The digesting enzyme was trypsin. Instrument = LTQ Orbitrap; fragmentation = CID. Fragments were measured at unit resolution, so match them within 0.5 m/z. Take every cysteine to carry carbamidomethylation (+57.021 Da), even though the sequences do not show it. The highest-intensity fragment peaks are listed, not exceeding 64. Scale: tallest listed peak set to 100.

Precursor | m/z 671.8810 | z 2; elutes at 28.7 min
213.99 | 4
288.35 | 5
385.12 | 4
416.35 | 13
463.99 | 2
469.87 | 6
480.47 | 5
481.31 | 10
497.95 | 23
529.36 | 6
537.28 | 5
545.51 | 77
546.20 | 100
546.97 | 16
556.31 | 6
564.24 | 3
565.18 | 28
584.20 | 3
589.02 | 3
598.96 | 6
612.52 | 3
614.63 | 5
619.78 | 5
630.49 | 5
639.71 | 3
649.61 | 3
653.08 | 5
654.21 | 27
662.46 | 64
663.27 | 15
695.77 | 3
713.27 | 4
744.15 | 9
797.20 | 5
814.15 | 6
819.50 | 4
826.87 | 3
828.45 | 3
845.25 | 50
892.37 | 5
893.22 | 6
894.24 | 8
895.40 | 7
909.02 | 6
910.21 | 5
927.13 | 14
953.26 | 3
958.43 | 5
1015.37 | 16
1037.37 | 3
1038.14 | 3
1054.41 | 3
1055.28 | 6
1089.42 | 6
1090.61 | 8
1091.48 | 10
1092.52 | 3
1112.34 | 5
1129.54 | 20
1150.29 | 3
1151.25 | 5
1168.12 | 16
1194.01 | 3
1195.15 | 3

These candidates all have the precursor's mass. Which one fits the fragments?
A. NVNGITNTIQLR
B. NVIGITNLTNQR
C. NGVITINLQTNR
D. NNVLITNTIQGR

Final answer: A, NVNGITNTIQLR.

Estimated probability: 0.99
Matched peaks:
- 662.46: parent-H2O++
- 845.25: y7
- 565.18: y10++
- 497.95: b5
- 1129.54: y10
- 1015.37: y9
- 927.13: b9
- 744.15: y6
- 1055.28: b10
- 814.15: b8
- 598.96: b6
- 958.43: y8
- 1112.34: y10-NH3
- 797.20: b8-NH3
- 614.63: y11++
- 385.12: b4
- 713.27: b7
- 213.99: b2
- 1150.29: b11-H2O
- 1037.37: b10-H2O